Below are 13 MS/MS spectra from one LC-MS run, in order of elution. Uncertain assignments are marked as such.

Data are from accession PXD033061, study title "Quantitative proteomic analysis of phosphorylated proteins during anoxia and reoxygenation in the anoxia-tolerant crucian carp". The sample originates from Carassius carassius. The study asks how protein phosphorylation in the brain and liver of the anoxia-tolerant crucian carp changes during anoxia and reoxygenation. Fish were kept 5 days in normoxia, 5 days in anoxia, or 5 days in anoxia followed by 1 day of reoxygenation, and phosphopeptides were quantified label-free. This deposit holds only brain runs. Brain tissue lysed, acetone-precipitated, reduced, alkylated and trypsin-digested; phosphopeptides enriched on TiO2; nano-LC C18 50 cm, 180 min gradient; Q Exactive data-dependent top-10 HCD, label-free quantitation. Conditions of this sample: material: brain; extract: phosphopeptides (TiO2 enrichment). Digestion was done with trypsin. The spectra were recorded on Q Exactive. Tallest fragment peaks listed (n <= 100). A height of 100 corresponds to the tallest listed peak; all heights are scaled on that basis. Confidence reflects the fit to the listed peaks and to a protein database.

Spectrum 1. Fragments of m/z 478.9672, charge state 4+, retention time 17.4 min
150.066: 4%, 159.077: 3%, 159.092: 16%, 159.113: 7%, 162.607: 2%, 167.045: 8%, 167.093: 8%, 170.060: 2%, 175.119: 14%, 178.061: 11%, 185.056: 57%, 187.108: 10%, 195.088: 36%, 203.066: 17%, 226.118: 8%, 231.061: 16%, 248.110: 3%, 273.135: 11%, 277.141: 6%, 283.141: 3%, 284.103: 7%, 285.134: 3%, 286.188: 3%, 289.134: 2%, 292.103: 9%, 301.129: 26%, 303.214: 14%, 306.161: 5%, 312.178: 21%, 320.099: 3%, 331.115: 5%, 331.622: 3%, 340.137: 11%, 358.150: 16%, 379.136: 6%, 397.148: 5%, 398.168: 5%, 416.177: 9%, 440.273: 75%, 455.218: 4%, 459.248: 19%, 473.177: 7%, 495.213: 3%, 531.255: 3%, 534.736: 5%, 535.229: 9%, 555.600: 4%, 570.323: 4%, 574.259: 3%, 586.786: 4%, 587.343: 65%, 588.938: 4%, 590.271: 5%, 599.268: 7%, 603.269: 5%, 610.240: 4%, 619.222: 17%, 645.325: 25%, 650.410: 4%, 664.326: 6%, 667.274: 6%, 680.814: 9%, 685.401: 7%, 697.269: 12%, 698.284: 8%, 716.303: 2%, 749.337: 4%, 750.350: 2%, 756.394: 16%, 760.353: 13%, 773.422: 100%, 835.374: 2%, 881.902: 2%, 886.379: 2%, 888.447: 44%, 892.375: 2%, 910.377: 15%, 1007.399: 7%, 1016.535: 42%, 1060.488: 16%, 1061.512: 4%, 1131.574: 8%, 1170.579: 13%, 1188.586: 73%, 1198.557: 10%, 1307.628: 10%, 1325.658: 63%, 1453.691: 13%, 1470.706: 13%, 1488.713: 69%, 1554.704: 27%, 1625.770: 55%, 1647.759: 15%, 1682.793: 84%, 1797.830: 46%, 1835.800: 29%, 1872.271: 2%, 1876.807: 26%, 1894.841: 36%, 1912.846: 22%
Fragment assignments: 773.422 (y5) | 1682.793 (y13) | 440.273 (y3) | 1188.586 (y9) | 1488.713 (y11) | 587.343 (y4) | 1325.658 (y10) | 1625.770 (y12) | 1797.830 (y14) | 888.447 (y6) | 1016.535 (y7) | 195.088 (int(GH)) | 301.129 (int(HY)) | 1912.846 (precursor) | 203.066 (a2) | 159.092 (imm. W) | 231.061 (b2) | 756.394 (y5-NH3) | 358.150 (int(GHY)) | 303.214 (y2) | 1170.579 (y9-H2O) | 1470.706 (y11-H2O) | 273.135 (int(HY-CO)) | 1307.628 (y10-H2O) | 416.177 (int(GDKD)) | 1131.574 (y8) | 167.093 (int(GH-CO)) | 473.177 (int(DGHY)) | 1007.399 (b9-H2O) | 286.188 (y2-NH3) | 495.213 (int(GHYH)) | 285.134 (int(FH))
Sequences that fit: {"DDGHYHGDKDWFHRK": "very high, 99%"}
Modified residues: none
Bond coverage: 13 of 14
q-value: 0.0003
Observed mass: 1911.840 Da

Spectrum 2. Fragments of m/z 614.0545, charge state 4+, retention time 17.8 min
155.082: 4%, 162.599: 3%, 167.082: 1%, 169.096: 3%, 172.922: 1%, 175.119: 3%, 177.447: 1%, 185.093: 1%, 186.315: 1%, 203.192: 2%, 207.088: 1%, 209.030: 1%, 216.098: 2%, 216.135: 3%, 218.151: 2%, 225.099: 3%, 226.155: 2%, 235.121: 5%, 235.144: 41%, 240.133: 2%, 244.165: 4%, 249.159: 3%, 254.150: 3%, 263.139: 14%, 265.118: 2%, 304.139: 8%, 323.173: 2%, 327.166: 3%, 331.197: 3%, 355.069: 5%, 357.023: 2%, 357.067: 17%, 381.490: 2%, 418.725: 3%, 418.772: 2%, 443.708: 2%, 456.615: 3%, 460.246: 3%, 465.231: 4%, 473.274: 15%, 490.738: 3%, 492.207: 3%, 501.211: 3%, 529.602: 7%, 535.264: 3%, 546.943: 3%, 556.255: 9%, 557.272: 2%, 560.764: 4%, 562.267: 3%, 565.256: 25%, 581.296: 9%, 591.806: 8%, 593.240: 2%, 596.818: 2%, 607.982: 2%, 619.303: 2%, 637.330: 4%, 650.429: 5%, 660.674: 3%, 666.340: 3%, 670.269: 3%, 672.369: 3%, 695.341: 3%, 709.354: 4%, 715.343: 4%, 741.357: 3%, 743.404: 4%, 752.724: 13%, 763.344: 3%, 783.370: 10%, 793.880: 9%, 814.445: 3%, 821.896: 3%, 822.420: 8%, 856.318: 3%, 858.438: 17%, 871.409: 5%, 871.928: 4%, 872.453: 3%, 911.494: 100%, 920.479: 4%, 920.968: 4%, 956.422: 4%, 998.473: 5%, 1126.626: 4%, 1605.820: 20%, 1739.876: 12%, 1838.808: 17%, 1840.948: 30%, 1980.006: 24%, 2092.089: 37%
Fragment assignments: 911.494 (y10) | 235.144 (a2) | 1980.006 (b20-H3PO4) | 1605.820 (y17) | 473.274 (y5) | 263.139 (b2) | 743.404 (y8) | 920.479 (y19²⁺) | 1126.626 (y12) | 814.445 (y9) | 327.166 (int(QPT)) | 672.369 (y7) | 763.344 (b14-NH3²⁺) | 240.133 (int(PAA)) | 218.151 (y2)
Sequences that fit: {"VYIAS(ph)PHSSPAHSKPAAAQPTGAK": "moderate, 75%", "VYIASPHSS(ph)PAHSKPAAAQPTGAK": "very low, 10%"}
The doubt is over which residue is modified.
Observed mass: 2452.189 Da

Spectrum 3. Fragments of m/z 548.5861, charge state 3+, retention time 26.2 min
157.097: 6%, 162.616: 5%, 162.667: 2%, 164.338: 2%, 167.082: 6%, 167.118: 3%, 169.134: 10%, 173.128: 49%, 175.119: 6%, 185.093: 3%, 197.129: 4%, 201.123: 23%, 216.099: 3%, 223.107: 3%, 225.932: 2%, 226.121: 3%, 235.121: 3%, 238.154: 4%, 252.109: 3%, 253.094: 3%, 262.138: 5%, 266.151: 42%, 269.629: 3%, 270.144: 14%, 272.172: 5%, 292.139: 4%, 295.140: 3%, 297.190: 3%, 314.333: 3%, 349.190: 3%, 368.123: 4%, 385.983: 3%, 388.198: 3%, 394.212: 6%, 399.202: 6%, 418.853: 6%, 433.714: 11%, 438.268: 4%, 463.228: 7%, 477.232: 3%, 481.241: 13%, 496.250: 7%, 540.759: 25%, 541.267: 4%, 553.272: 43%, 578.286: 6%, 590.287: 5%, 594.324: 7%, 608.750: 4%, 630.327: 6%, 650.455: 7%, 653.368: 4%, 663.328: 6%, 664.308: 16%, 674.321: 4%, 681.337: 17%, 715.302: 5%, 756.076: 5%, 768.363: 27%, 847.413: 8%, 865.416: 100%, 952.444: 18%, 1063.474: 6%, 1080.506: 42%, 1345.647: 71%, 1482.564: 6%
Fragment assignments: 865.416 (y8) | 1345.647 (y14-H3PO4) | 173.128 (a2) | 553.272 (y5) | 1080.506 (y11) | 768.363 (y7) | 540.759 (y11²⁺) | 201.123 (b2) | 952.444 (y9) | 681.337 (y6) | 664.308 (y6-NH3) | 270.144 (b3-H3PO4) | 169.134 (int(PV-CO)) | 847.413 (y8-H2O) | 496.250 (y4) | 594.324 (b7-H3PO4) | 157.097 (int(VG)) | 167.082 (int(SP-H2O)) | 1063.474 (y11-NH3) | 399.202 (y3) | 663.328 (y6-H2O) | 262.138 (y2) | 590.287 (y12²⁺) | 292.139 (int(GPH)) | 197.129 (int(PV)) | 368.123 (b3) | 253.094 (int(HD)) | 216.099 (int(SQ)) | 185.093 (int(SP)) | 235.121 (int(PH))
Sequences that fit: {"SLS(ph)PVGASPSQGPHDK": "high, 95%"}
Modified residues: phosphorylation on S3
Bond coverage: 12 of 15
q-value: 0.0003
Observed mass: 1642.736 Da

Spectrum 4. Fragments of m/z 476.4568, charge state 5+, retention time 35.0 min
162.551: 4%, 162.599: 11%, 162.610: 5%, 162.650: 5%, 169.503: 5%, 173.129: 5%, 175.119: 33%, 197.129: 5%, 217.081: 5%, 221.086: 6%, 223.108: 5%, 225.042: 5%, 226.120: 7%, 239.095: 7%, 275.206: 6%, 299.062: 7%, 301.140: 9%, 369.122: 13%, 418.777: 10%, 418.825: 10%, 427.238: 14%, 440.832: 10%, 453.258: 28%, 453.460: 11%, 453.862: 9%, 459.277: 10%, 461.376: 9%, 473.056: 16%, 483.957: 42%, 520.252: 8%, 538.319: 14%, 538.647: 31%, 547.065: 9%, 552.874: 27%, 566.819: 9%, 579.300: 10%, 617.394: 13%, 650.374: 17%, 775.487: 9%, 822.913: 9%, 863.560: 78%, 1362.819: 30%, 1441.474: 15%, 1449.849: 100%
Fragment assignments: 1449.849 (y12) | 863.560 (y7) | 483.957 (y12³⁺) | 175.119 (y1) | 1362.819 (y11) | 552.874 (y9²⁺) | 473.056 (precursor-NH3⁵⁺) | 617.394 (y10²⁺) | 239.095 (b4-H2O²⁺) | 217.081 (int(SE))
Sequences that fit: {"QAS(ph)KTGLYSEELKPRPPLKR": "low, 45%", "QASKT(ph)GLYSEELKPRPPLKR": "very low, 35%", "QASKTGLY(ph)SEELKPRPPLKR": "very low, 10%"}
The doubt is over which residue is modified.
Observed mass: 2377.248 Da

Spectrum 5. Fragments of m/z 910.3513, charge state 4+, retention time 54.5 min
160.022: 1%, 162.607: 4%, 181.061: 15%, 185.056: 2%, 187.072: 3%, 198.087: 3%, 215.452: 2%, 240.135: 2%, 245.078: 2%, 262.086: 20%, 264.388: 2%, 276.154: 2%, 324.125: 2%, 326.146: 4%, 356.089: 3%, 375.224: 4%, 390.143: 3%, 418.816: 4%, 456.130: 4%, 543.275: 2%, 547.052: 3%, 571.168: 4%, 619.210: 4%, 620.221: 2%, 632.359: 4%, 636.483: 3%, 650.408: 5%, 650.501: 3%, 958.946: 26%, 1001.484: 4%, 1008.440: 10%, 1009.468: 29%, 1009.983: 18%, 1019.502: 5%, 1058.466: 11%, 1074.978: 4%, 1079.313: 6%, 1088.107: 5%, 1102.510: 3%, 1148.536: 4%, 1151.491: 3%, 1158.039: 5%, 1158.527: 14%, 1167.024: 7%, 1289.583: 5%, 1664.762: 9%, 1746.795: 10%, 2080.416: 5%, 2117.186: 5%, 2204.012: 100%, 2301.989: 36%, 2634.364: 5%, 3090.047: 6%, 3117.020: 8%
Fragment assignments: 2204.012 (y19-H3PO4) | 2301.989 (y19) | 1009.468 (y17-H3PO4²⁺) | 958.946 (y16-H3PO4²⁺) | 262.086 (b2) | 1058.466 (y17²⁺) | 1746.795 (y14-H3PO4) | 1167.024 (y20-H3PO4²⁺) | 1079.313 (b10) | 1019.502 (y8) | 1148.536 (y9) | 375.224 (y3) | 619.210 (b6) | 1001.484 (y8-H2O) | 326.146 (b3-CH4SO) | 632.359 (y5) | 390.143 (b3) | 187.072 (int(EG)) | 1151.491 (y19²⁺) | 198.087 (b2-CH4SO) | 1102.510 (y19-H3PO4²⁺) | 245.078 (int(DE)) | 276.154 (y2)
Sequences that fit: {"NM(ox)QGGDDDDDEEGETGLT(ph)EEEKEEEEKEVEK": "high, 85%"}
Modified residues: oxidation on M2 and phosphorylation on T18
Bond coverage: 11 of 30
Observed mass: 3637.376 Da

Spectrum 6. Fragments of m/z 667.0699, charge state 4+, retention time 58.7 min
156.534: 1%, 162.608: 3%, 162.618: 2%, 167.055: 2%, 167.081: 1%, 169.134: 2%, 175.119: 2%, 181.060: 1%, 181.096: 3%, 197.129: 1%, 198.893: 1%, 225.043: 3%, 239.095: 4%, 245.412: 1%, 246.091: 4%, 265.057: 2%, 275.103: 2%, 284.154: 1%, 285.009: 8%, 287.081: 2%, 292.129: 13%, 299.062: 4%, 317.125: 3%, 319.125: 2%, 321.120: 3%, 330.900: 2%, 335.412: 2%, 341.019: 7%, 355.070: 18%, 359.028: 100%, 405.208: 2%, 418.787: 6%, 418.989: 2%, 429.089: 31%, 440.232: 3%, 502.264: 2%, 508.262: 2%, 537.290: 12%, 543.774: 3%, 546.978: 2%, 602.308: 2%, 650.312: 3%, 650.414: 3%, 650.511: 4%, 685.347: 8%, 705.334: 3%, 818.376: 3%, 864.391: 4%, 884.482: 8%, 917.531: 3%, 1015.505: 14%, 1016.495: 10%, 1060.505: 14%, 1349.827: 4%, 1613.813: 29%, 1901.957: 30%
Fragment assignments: 1613.813 (y14) | 292.129 (b2) | 537.290 (y5) | 884.482 (y8) | 685.347 (y12²⁺) | 440.232 (y4) | 275.103 (b2-NH3) | 502.264 (b4) | 175.119 (y1) | 405.208 (b3)
Sequences that fit: {"YQLPS(ph)PGSAAPFPHNHPLHPGAHR": "moderate, 75%", "YQLPSPGS(ph)AAPFPHNHPLHPGAHR": "very low, 15%"}
The doubt is over which residue is modified.
Observed mass: 2664.250 Da

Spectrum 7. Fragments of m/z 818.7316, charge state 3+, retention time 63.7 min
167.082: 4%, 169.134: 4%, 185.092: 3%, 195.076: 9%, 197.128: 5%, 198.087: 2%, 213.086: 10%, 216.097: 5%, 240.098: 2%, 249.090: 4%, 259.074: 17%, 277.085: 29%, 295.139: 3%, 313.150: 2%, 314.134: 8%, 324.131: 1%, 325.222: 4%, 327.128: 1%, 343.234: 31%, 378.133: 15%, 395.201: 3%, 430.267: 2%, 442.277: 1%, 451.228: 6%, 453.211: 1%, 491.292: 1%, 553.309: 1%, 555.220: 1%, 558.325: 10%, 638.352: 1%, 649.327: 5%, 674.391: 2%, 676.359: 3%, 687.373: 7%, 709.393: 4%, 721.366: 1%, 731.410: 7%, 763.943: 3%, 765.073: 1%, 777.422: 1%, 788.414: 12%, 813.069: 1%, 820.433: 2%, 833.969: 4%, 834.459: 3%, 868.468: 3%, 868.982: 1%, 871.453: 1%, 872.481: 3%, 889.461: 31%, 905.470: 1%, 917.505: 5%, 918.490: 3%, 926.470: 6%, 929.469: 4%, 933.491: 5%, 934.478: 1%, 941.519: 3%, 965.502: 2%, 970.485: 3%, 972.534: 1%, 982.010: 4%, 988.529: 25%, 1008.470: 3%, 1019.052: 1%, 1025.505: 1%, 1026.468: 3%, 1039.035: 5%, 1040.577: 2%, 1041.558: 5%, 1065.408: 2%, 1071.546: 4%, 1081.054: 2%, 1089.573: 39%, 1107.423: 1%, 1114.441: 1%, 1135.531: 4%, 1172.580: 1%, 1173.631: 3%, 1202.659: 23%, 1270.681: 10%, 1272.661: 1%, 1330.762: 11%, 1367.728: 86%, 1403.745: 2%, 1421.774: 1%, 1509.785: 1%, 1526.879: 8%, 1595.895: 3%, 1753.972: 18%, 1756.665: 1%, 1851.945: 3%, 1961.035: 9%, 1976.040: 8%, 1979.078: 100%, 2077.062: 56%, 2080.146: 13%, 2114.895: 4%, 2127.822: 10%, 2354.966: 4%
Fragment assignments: 1979.078 (y19-H3PO4) | 2077.062 (y19) | 1089.573 (y10) | 889.461 (y8) | 343.234 (y3) | 277.085 (b2) | 988.529 (y9) | 1202.659 (y11) | 1753.972 (y17-H3PO4) | 259.074 (b2-H2O) | 378.133 (b3) | 2080.146 (y20-H3PO4) | 788.414 (y7) | 1330.762 (y12) | 558.325 (y5) | 213.086 (b2-CH4SO) | 1526.879 (y14) | 314.134 (b3-CH4SO) | 687.373 (y6) | 926.470 (y17²⁺) | 1039.035 (y19²⁺) | 197.128 (int(PV)) | 216.097 (int(QS)) | 169.134 (int(PV-CO)) | 249.090 (a2) | 325.222 (y3-H2O) | 833.969 (y16-H3PO4²⁺) | 763.943 (y14²⁺) | 1595.895 (y15-H3PO4) | 1851.945 (y17) | 295.139 (int(PQS-H2O)) | 941.519 (y18-H3PO4²⁺) | 1081.054 (y20-NH3²⁺) | 198.087 (int(QS-H2O)) | 313.150 (int(PQS)) | 1040.577 (y20-H3PO4²⁺) | 871.453 (y8-H2O)
Sequences that fit: {"M(ox)ETPQSAS(ph)PVKITVTTESQPVK": "high, 95%"}
Modified residues: oxidation on M1 and phosphorylation on S8
Bond coverage: 13 of 21
Observed mass: 2453.173 Da

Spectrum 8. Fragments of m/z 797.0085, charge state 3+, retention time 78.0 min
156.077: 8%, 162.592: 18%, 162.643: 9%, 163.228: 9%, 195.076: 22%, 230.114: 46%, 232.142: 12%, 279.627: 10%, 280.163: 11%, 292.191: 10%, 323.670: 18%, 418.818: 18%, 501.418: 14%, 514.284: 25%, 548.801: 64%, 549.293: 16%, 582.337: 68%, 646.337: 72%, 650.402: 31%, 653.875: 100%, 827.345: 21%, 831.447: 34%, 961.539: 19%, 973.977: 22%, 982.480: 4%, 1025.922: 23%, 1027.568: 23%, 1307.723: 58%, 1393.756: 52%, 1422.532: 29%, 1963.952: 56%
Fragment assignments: 653.875 (y13-H3PO4²⁺) | 646.337 (y6) | 582.337 (y6-CH4SO) | 548.801 (y11-H3PO4²⁺) | 1393.756 (y14-H3PO4) | 230.114 (b2) | 831.447 (y8) | 514.284 (y10²⁺) | 1027.568 (y10) | 323.670 (y6²⁺) | 232.142 (y2)
Sequences that fit: {"TQNS(ph)EEESPLS(ph)PVGKPM(ox)GIGR": "low, 60%", "TQNSEEES(ph)PLS(ph)PVGKPM(ox)GIGR": "very low, 25%"}
The doubt is over which residue is modified.
Observed mass: 2388.004 Da

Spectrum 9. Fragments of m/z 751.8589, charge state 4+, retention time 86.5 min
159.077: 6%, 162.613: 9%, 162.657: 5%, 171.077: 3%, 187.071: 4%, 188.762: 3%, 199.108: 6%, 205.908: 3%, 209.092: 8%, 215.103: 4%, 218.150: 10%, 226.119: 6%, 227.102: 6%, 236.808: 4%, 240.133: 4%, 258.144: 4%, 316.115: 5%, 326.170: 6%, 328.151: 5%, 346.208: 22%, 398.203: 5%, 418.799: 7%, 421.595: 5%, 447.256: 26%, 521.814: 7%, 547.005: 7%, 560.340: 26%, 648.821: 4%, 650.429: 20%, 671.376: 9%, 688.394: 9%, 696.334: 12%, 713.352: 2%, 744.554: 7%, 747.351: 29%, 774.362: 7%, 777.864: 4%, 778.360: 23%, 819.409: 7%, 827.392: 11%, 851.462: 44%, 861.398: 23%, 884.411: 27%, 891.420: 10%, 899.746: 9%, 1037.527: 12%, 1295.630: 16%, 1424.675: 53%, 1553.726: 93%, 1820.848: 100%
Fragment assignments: 1820.848 (b16-H2O) | 1553.726 (b13) | 1424.675 (b12) | 851.462 (y8) | 747.351 (precursor-H2O⁴⁺) | 884.411 (b15²⁺) | 560.340 (y6) | 447.256 (y5) | 346.208 (y4) | 1295.630 (b11) | 1037.527 (y10) | 218.150 (y2) | 688.394 (y7) | 671.376 (y7-NH3) | 226.119 (b2-NH3) | 326.170 (int(PDL)) | 159.077 (int(TG)) | 316.115 (int(DAE)) | 215.103 (int(VD)) | 187.071 (int(DA))
Sequences that fit: {"NKPDLVHQEAYEEVDAEDAYQLTGAAK": "high, 90%"}
Modified residues: none
Bond coverage: 11 of 26
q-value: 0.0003
Observed mass: 3003.406 Da

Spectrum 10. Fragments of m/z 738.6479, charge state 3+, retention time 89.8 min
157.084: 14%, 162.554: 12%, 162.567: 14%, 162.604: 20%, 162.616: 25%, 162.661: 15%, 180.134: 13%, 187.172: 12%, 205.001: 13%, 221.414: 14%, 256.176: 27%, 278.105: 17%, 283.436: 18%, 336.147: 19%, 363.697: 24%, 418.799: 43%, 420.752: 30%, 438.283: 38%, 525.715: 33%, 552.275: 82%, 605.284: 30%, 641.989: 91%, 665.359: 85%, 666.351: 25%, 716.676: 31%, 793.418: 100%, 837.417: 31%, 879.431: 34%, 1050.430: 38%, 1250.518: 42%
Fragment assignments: 793.418 (y6) | 665.359 (y5) | 552.275 (y4) | 1050.430 (b9-H3PO4) | 438.283 (b4-H3PO4) | 525.715 (b9-H3PO4²⁺) | 605.284 (b5-H3PO4) | 256.176 (b2)
Sequences that fit: {"RVS(ph)IS(ph)DSQDC(cam)IQLNQYK": "low, 60%", "RVS(ph)ISDS(ph)QDC(cam)IQLNQYK": "very low, 30%"}
The doubt is over which residue is modified.
Observed mass: 2212.922 Da

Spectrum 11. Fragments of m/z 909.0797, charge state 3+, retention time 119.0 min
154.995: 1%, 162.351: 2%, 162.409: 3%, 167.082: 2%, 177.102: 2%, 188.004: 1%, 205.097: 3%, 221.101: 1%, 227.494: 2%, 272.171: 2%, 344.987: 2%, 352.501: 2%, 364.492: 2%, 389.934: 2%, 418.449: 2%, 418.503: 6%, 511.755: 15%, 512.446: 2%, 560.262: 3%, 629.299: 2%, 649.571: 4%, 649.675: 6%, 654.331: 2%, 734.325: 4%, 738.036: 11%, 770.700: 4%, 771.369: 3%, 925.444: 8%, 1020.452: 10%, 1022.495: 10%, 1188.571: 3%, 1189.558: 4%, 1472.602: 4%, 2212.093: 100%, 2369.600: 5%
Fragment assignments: 511.755 (y10²⁺) | 1022.495 (y10) | 925.444 (y9) | 1188.571 (y12-H3PO4) | 205.097 (b2) | 272.171 (y2) | 654.331 (y6) | 177.102 (a2)
Sequences that fit: {"GFIPPSLTSSTLAS(ph)PS(ph)PPSSGHSTPR": "very low, 10%", "GFIPPS(ph)LTSSTLAS(ph)PSPPSSGHSTPR": "very low, 10%", "GFIPPSLTSS(ph)TLAS(ph)PSPPSSGHSTPR": "very low, 5%", "GFIPPSLTS(ph)STLAS(ph)PSPPSSGHSTPR": "very low, 5%"}
The doubt is over which residue is modified.
Observed mass: 2724.217 Da

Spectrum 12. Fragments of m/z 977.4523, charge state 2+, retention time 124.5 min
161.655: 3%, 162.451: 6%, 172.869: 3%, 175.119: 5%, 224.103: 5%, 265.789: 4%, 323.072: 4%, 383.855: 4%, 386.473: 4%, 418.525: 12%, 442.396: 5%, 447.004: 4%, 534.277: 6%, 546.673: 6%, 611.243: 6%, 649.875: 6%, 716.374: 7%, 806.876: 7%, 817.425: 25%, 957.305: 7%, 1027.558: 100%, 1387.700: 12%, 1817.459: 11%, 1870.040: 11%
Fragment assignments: 1027.558 (y9) | 817.425 (y7) | 1387.700 (y13) | 534.277 (y4) | 175.119 (y1)
Sequences that fit: {"ASS(ph)PGSSSSVPLPSVMLDR": "very low, 25%", "ASSPGSSS(ph)SVPLPSVMLDR": "very low, 20%", "ASSPGSSSS(ph)VPLPSVMLDR": "very low, 15%", "ASSPGSS(ph)SSVPLPSVMLDR": "very low, 15%"}
The doubt is over which residue is modified.
Observed mass: 1952.890 Da

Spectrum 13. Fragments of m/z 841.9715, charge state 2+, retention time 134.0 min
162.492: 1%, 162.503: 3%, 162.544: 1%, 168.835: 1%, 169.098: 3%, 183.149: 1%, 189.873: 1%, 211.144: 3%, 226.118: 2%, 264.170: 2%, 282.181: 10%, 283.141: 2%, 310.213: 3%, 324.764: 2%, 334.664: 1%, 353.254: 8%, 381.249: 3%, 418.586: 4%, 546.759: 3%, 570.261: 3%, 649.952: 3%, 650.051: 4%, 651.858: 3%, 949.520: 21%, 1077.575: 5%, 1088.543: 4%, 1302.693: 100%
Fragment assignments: 1302.693 (y12) | 949.520 (y8) | 282.181 (b3) | 353.254 (a4) | 1077.575 (y10) | 381.249 (b4) | 310.213 (int(PLV)) | 169.098 (b2) | 651.858 (y12²⁺) | 211.144 (int(PL)) | 283.141 (int(PQG)) | 226.118 (int(PQ)) | 264.170 (b3-H2O) | 183.149 (int(PL-CO))
Sequences that fit: {"APLVPQGAPVVNAFFR": "high, 90%"}
Modified residues: none
Bond coverage: 5 of 15
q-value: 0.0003
Observed mass: 1681.928 Da